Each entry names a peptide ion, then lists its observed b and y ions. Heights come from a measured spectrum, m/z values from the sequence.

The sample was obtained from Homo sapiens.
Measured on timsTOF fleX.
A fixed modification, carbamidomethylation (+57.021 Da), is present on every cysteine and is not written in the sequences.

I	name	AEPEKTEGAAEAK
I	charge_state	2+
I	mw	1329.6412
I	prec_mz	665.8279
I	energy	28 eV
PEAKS
546.2882[10000] y6
904.4734[10000] y9
1113.5059[8271] b11
913.4261[4807] b9
984.4633[1731] b10

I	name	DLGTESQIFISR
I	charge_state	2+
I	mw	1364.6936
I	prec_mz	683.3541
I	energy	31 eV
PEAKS
850.4781[10000] y7
375.2350[8765] y3
979.5207[7114] y8
262.1510[6699] y2
522.3035[6289] y4
387.1874[5874] b4
603.2620[5874] b6
731.3206[5054] b7
635.3875[4846] y5
1080.5684[4331] y9
516.2300[4226] b5
991.4731[4124] b9
1104.5571[2886] b10
763.4461[2783] y6
1137.5898[2371] y10
844.4047[1134] b8

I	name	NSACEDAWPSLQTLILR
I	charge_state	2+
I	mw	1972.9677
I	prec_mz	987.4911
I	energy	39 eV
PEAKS
677.2195[10000] b6
615.4188[8110] y5
1118.4208[7837] b10
433.1500[6890] b4
1040.6462[6890] y9
1226.7256[5542] y10
748.2567[5405] b7
743.4774[4866] y6
934.3359[4729] b8
1460.6111[3647] b13
1031.3887[2837] b9
1541.8323[2568] y13
856.5615[1621] y7
1412.7897[1621] y12

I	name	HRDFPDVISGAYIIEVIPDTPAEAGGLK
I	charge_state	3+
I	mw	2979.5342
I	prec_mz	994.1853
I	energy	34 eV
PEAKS
679.8280[10000] b12²⁺
906.9676[9912] b16²⁺
857.4334[8931] b15²⁺
963.5096[8481] b17²⁺
1055.5367[7412] y11
528.2720[6875] y11²⁺
445.2769[5625] y5
742.4094[5625] y8
1120.0734[5537] b20²⁺
893.4853[5356] y17²⁺
736.3701[4910] b13²⁺
1001.0306[4822] y20²⁺
584.8140[3928] y12²⁺
958.4840[3928] y10
867.4108[3840] b7
409.1942[3750] b3
556.2626[3660] b4
1168.5997[3660] b21²⁺
843.4570[3394] y9
1396.7318[2947] y14
1267.6892[2500] y13
980.4948[2053] b8
792.9121[1964] b14²⁺
1168.6208[1608] y12
1471.7328[804] b13

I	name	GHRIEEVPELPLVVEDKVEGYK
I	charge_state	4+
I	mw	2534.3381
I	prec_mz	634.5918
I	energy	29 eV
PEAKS
857.9667[10000] y15²⁺
361.6826[5542] b6²⁺
722.3580[5542] b6
362.2054[5435] y6²⁺
639.8506[5435] y11²⁺
524.2645[5107] b9²⁺
821.4265[4565] b7
583.3086[4512] y10²⁺
411.2169[4294] b7²⁺
688.3770[4238] y12²⁺
297.1613[4131] b5²⁺
809.4404[3804] y14²⁺
629.3329[3586] b11²⁺
459.7432[3533] b8²⁺
685.8750[3206] b12²⁺
967.4731[3206] y8
533.7744[2881] y9²⁺
723.4036[2771] y6
1047.5217[2717] b9
838.4305[2445] y7
595.3086[2391] y5
580.8066[2174] b10²⁺
1375.7467[2010] y12
1066.5415[1848] y9
496.2402[1685] y4
593.3154[1359] b5
367.1976[1087] y3
744.9191[1087] y13²⁺
1165.6100[1087] y10
1160.6058[489] b10
1370.7427[489] b12

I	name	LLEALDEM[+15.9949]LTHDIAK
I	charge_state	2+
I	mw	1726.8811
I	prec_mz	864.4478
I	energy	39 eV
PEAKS
1073.5295[10000] y9
427.2551[8687] b4
655.3661[8687] b6
1188.5565[8525] y10
1282.6348[8032] b11
446.2609[7871] y4
583.3198[7539] y5
1510.7457[6885] b13
540.3392[6724] b5
944.4870[6558] y8
1044.5282[4263] b9
784.4087[3770] b7
797.4516[3115] y7

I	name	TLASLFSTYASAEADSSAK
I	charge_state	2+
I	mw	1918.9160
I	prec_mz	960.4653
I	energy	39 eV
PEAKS
578.2780[10000] y6
486.2922[8394] b5
1055.5408[8271] b10
507.2409[7656] y5
633.3607[7656] b6
373.2082[7158] b4
1287.5699[7158] y13
1200.5378[6914] y12
707.3206[6421] y7
936.4269[6294] y10
286.1761[5928] b3
392.2140[5928] y4
720.3926[5186] b7
1434.6383[4321] y14
865.3898[3579] y9
984.5037[1357] b9
1099.4902[1357] y11
778.3577[1111] y8
821.4404[1111] b8

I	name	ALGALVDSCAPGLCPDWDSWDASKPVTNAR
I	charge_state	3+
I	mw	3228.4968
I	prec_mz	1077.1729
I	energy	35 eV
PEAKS
958.4662[10000] b10
1402.6238[6167] y25²⁺
313.1870[5166] b4
1136.5262[5166] y20²⁺
1172.0448[5083] y21²⁺
922.9318[4917] y16²⁺
640.3665[4751] b7
1459.1658[4666] y26²⁺
657.3679[4500] y6
666.3387[4500] y12²⁺
1295.5760[4500] y23²⁺
727.3985[4250] b8
887.4291[4250] b9
1353.0896[4250] y24²⁺
1055.5190[4084] b11
1002.9471[3833] y17²⁺
525.3395[3167] b6
1225.6245[2834] b13
426.2711[2333] b5
1058.5588[1500] y10
1385.6552[1083] b14
943.5320[750] y9

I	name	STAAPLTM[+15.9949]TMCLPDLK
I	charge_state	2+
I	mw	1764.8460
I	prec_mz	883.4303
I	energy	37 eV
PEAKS
331.1612[10000] b4
472.2766[9663] y4
745.3913[8813] y6
642.3457[8643] b7
1124.5149[7798] y9
541.2980[5933] b6
1225.5625[3389] y10

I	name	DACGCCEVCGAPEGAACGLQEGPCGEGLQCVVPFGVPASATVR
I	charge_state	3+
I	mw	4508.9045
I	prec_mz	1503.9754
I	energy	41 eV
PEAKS
701.3940[10000] y7
1101.6051[9260] y11
533.3042[9137] y5
853.2274[8890] b7
375.2350[8021] y3
1101.0458[7281] y21²⁺
1129.5564[7281] y22²⁺
1258.1071[6788] y24²⁺
1494.2123[5925] y29²⁺
1635.7706[5925] y32²⁺
800.4625[5678] y8
857.4839[5432] y9
1665.5760[3949] b16
1194.0778[3826] y23²⁺
1240.3850[3826] b11
1466.4803[3579] b13
1343.1598[3086] y26²⁺
1458.6937[2962] y28²⁺
952.2958[2469] b8
1004.5524[1235] y10

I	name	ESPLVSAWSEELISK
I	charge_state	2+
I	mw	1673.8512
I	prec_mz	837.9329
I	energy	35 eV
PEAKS
526.2871[10000] b5
1441.7209[5713] b13
870.4356[5000] b8
805.4302[4387] y7
1062.5466[4082] y9
460.3130[3264] y4
1149.5786[2142] y10
427.2187[2041] b4
991.5095[1837] y8
1086.5103[1122] b10

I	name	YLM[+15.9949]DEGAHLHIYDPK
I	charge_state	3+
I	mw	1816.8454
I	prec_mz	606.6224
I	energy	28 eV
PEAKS
771.3563[10000] y13²⁺
697.8386[7441] y12²⁺
787.8508[6919] b13²⁺
244.1656[5713] y2
592.2637[5640] b10²⁺
796.3182[4963] b7
1046.4612[3308] b9
827.8983[2406] y14²⁺
424.1901[2330] b3
668.2596[1578] b5
539.2170[1504] b4
277.1547[752] b2

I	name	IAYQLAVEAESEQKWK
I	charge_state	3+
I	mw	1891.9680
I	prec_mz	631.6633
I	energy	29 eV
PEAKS
709.3698[10000] y12²⁺
854.9307[8960] y14²⁺
660.3715[8853] b6
890.4492[6875] y15²⁺
773.3990[5835] y13²⁺
476.2504[5415] b4
461.2871[4688] y3
1005.5000[4167] y8
589.3456[4062] y4
759.4399[3125] b7
1233.6110[3020] y10
934.4629[2396] y7
652.8277[2291] y11²⁺
1304.6368[1042] b12